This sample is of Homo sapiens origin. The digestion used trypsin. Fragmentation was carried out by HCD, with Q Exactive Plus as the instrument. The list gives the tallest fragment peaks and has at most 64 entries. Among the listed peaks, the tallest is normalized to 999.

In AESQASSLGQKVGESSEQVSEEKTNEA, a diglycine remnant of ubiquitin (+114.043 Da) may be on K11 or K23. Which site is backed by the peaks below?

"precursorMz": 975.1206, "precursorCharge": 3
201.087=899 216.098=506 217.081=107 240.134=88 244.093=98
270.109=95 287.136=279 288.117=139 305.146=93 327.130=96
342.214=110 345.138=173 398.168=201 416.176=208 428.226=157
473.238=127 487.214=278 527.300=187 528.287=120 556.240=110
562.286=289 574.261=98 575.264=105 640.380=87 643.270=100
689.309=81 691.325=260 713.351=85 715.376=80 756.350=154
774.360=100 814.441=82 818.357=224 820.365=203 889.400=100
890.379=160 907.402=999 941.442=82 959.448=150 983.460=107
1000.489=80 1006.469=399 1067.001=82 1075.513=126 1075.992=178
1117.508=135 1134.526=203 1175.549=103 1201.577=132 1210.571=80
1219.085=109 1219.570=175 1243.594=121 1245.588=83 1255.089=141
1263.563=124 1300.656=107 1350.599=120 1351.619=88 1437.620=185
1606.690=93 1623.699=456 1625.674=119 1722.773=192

The site is K11, and the peptide is written AESQASSLGQK(gg)VGESSEQVSEEKTNEA. On the basis of y8 at 907.402, y9 at 1006.469 and y15 at 1623.699, the site that fits is K11, not K23.

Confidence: firm, 99%
Ions assigned: 562.29 -> y5; 691.33 -> y6; 820.37 -> y7; 907.40 -> y8; 1006.47 -> y9; 1134.53 -> y10; 1263.56 -> y11; 1350.60 -> y12; 1437.62 -> y13; 1623.70 -> y15; 1722.77 -> y16; 1075.51 -> y19++; 1175.55 -> y21++; 1219.09 -> y22++; 201.09 -> b2; 288.12 -> b3; 416.18 -> b4; 487.21 -> b5; 774.36 -> b8; 959.45 -> b10; 1201.58 -> b11; 1300.66 -> b12; 1245.59 -> b23++; 889.40 -> y8-H2O; 890.38 -> y8-NH3; 1117.51 -> y10-NH3; 1606.69 -> y15-NH3; 1067.00 -> y19-NH3++; 1210.57 -> y22-NH3++; 270.11 -> b3-H2O; 398.17 -> b4-H2O; 556.24 -> b6-H2O; 643.27 -> b7-H2O; 756.35 -> b8-H2O; 941.44 -> b10-H2O; 216.10 -> internal-SQ; 217.08 -> internal-ES; 244.09 -> internal-NE; 287.14 -> internal-SQA; 327.13 -> internal-ESQ-H2O; 342.21 -> internal-K(gg)V; 345.14 -> internal-ESQ; 428.23 -> internal-GQK(gg); 473.24 -> internal-EKTN